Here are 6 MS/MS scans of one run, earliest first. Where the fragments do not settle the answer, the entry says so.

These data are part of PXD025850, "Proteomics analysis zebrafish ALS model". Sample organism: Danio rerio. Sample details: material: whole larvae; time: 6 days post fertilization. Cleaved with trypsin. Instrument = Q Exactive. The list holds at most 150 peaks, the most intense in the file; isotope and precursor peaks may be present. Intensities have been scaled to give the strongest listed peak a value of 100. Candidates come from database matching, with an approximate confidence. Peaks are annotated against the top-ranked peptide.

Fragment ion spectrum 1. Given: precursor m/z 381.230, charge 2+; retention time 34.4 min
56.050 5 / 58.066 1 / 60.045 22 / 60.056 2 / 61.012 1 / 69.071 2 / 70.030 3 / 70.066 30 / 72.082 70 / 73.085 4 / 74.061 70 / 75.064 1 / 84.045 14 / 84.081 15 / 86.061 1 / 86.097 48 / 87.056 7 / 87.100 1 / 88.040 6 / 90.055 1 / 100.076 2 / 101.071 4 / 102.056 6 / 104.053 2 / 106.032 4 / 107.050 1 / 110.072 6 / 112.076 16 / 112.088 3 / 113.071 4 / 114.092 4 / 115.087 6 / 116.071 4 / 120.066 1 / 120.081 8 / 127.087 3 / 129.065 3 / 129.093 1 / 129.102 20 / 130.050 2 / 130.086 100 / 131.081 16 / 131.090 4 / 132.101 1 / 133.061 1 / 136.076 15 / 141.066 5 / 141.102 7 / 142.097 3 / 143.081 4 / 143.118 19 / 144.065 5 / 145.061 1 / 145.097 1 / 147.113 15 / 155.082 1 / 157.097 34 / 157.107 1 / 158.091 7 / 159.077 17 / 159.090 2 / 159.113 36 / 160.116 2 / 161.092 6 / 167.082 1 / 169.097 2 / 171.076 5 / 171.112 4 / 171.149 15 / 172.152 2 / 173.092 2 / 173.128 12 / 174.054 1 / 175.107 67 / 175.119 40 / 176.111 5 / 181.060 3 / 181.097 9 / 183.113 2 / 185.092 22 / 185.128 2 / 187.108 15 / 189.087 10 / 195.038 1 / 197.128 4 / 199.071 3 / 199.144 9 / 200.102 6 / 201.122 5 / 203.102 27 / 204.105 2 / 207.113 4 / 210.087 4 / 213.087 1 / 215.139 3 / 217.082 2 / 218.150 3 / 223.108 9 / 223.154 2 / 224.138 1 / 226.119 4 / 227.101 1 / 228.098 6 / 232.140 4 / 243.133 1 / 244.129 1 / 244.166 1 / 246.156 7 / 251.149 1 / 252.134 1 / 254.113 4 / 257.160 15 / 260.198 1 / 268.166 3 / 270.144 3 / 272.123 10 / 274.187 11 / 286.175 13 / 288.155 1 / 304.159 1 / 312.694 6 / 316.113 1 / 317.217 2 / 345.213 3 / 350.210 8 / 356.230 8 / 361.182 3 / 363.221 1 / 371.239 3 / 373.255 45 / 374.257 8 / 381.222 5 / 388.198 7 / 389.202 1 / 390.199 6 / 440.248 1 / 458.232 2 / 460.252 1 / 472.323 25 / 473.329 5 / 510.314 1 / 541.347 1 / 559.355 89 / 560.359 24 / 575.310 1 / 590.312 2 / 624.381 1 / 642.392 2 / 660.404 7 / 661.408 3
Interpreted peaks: y5 = 559.36; a1 = 74.06; immonium V = 72.08; a2 = 175.11; y3 = 373.26; y1 = 175.12; internal-SV-CO = 159.11; b2 = 203.10; y4 = 472.32; y5 iso1 = 560.36; b2-H2O = 185.09; immonium S = 60.05; internal-SV = 187.11; y2-NH3 = 257.16; internal-VV-CO = 171.15; internal-SVV = 286.18; y2 = 274.19; b3-H2O = 272.12; internal-TS = 189.09; internal-VV = 199.14; y3 iso1 = 374.26; y3-NH3 = 356.23; y6 = 660.40; y1-NH3 = 158.09; internal-TS-CO = 161.09; y4 iso1 = 473.33; internal-TS-H2O = 171.08; a2 iso1 = 176.11; immonium V iso1 = 73.09; immonium R-NH3 = 112.09; y6 iso1 = 661.41; internal-SVV-H2O = 268.17; internal-TSV-H2O = 270.14; internal-SV-H2O = 169.10; internal-VV-CO iso1 = 172.15; b2 iso1 = 204.11; internal-SV-CO iso1 = 160.12; y6-H2O = 642.39; y5-H2O = 541.35; internal-TSV = 288.16; y1-H2O = 157.11; a1 iso1 = 75.06
First choice: TTSVVVR, probability 0.95
Bond coverage: 6 of 6

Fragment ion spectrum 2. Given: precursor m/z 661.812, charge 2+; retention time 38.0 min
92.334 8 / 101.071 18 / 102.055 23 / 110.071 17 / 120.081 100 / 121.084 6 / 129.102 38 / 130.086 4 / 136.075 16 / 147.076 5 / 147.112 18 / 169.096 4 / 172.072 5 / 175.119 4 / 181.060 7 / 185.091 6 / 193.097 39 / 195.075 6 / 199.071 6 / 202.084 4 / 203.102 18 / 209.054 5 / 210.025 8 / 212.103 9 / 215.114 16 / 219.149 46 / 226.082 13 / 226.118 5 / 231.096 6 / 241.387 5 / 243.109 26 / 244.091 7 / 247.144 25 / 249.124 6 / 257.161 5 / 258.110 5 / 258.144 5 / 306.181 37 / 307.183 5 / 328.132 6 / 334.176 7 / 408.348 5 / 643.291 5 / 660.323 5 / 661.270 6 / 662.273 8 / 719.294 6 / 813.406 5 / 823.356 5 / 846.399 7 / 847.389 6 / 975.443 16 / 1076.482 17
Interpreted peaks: immonium F = 120.08; a2 = 219.15; y1-H2O = 129.10; b2 = 247.14; immonium E = 102.06; y1 = 147.11; immonium Q = 101.07; y9 = 1076.48; y8 = 975.44; y7 = 846.40; immonium F iso1 = 121.08; y2-H2O = 257.16; y2-NH3 = 258.14; y1-NH3 = 130.09
First choice: VFTEGEQEQQK, probability 0.75 or something unlisted, probability 0.25

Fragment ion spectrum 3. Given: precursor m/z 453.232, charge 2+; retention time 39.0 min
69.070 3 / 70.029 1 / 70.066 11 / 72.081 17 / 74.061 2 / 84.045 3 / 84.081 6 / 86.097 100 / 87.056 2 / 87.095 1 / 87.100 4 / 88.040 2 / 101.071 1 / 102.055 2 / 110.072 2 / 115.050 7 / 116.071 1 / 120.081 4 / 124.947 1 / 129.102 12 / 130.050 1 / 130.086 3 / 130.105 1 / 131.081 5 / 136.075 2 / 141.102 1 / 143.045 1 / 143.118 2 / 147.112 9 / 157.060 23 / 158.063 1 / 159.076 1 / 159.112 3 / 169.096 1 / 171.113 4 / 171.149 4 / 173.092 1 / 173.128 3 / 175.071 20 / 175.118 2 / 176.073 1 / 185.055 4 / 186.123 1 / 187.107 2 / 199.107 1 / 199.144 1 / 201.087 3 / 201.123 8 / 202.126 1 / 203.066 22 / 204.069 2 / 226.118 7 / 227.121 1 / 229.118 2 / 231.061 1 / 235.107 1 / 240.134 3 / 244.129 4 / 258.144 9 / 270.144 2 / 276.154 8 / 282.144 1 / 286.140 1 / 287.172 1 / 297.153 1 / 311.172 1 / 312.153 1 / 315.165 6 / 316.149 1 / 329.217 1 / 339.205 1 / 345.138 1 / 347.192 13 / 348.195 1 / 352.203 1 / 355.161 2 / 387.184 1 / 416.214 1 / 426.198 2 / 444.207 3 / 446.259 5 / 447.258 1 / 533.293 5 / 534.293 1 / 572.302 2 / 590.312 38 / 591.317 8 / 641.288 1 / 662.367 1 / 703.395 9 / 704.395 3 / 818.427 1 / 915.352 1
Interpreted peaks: y5 = 590.31; immonium V = 72.08; y1-H2O = 129.10; y2-H2O = 258.14; y1 = 147.11; y2 = 276.15; y5 iso1 = 591.32; immonium K-NH3 = 84.08; y3-H2O = 315.17; y1-NH3 = 130.09; immonium E-H2O = 84.05; a2 = 159.11; internal-EEKG = 444.21; y5-H2O = 572.30; immonium E = 102.06; b2 = 187.11; b3 = 316.15; y7 = 818.43; y1-H2O iso1 = 130.11; b2-H2O = 169.10; internal-EEK = 387.18
First choice: SVEEKGEK, probability 0.60 or GLDSLSGEK, probability 0.10 or something unlisted, probability 0.30

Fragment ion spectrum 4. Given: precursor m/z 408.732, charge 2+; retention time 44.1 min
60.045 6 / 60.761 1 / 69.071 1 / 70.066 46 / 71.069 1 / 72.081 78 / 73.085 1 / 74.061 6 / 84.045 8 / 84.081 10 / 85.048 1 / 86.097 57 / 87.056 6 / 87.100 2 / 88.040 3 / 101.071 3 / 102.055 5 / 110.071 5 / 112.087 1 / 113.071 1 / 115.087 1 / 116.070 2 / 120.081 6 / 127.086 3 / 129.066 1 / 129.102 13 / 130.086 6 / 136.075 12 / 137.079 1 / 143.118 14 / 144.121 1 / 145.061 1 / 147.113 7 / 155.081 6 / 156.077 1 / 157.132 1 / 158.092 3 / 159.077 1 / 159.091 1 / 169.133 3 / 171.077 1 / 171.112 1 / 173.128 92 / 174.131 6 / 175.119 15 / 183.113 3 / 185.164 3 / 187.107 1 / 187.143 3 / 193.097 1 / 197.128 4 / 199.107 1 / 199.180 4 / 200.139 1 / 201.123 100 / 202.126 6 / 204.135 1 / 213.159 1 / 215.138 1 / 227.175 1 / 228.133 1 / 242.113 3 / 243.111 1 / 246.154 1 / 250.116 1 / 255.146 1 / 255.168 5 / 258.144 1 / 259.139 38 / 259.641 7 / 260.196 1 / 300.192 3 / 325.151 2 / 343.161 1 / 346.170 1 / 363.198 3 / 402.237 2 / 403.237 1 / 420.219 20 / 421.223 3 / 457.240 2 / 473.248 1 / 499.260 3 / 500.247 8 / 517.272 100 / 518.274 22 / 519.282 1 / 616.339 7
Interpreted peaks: -
First choice: not identified

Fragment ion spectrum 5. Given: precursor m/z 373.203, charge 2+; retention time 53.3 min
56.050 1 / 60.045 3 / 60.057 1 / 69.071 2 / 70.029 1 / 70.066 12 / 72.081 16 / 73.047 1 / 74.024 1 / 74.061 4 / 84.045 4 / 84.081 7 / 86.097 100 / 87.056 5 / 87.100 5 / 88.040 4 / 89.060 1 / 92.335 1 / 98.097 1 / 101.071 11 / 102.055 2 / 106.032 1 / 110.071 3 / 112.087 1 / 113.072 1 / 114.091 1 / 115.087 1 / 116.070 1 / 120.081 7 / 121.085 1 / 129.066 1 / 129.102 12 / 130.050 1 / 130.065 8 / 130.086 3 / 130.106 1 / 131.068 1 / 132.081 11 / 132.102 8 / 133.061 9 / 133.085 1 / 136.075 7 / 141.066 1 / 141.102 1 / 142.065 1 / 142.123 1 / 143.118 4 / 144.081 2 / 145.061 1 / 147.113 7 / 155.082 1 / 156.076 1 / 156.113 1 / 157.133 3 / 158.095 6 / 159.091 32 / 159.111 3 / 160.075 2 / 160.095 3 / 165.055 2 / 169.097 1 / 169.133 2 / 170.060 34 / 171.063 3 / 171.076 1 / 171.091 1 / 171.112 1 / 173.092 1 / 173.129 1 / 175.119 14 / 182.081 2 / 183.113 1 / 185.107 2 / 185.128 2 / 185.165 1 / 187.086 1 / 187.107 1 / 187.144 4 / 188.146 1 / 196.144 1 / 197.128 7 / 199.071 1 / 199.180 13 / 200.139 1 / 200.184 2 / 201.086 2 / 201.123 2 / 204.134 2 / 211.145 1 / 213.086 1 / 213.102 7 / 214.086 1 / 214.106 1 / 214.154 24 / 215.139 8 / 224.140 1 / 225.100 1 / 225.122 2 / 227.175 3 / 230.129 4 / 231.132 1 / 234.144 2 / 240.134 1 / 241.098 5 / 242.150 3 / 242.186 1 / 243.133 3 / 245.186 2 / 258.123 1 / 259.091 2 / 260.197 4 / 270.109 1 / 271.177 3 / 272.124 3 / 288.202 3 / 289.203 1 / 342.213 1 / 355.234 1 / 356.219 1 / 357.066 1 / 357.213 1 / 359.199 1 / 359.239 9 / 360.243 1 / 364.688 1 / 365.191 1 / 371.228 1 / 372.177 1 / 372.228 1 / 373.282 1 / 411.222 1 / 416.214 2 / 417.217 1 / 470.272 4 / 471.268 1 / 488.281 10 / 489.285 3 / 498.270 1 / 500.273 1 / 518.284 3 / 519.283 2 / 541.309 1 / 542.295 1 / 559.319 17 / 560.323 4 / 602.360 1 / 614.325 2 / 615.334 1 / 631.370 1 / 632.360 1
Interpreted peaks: -
First choice: unassigned

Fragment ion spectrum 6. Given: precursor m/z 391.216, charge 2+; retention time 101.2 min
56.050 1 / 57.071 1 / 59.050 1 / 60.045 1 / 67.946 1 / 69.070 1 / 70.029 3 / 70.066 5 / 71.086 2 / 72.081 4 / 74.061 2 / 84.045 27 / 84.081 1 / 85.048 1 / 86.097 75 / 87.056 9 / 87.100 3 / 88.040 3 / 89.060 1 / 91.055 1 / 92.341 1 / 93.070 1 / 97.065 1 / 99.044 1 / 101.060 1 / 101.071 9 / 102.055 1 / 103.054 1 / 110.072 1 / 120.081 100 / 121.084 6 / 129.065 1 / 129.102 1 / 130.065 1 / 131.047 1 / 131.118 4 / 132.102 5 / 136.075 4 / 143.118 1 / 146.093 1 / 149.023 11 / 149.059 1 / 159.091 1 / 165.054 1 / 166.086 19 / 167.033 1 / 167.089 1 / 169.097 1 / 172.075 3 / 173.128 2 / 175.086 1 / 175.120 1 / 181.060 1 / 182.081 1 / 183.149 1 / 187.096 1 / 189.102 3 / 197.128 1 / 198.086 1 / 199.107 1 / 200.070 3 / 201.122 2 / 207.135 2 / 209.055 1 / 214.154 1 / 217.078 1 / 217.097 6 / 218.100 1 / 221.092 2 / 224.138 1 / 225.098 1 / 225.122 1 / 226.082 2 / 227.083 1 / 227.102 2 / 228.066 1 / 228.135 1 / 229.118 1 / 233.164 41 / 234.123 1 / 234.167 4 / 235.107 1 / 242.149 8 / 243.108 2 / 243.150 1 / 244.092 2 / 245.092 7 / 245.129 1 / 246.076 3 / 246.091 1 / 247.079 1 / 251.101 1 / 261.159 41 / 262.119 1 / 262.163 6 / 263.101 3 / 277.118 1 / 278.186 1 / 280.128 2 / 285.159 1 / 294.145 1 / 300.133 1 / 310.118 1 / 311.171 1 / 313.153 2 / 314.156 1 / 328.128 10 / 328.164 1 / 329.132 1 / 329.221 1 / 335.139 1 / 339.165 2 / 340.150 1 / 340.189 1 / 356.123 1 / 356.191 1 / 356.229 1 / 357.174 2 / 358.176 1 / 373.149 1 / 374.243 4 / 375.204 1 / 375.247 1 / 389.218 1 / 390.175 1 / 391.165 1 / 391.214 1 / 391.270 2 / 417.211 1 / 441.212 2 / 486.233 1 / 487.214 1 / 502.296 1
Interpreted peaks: -
First choice: unassigned